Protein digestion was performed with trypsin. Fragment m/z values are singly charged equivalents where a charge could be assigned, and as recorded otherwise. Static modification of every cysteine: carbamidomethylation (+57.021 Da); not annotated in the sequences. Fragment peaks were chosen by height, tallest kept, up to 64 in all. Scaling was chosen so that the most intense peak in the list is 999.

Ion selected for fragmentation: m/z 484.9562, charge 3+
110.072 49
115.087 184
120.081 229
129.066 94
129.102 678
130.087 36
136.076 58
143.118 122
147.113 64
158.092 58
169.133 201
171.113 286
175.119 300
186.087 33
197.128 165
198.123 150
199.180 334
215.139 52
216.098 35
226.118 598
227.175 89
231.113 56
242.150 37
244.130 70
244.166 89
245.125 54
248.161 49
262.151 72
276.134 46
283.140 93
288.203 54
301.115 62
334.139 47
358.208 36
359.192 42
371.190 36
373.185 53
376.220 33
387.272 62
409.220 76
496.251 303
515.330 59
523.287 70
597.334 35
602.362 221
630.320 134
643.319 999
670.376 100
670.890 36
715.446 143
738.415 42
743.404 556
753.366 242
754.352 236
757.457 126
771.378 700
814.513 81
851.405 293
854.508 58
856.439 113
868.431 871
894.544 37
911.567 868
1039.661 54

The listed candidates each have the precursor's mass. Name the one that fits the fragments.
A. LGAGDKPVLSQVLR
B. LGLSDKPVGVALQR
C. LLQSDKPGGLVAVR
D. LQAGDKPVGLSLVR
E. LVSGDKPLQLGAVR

Option A: LGAGDKPVLSQVLR. Counting the matched b and y ions gives 12 for A, 3 for B, 3 for C, 4 for D and 3 for E.

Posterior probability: 0.99
Peak assignments:
y(1) 175.119
y(2) 288.203
y(3) 387.272
y(4) 515.330
y(5) 602.362
y(6) 715.446
y(7) 814.513
y(8) 911.567
y(9) 1039.661
b(2) 171.113
b(3) 242.150
b(8) 738.415
y(1)-NH3 158.092
y(8)-NH3 894.544
a(2) 143.118
int(GAG) 186.087
int(GAGD) 301.115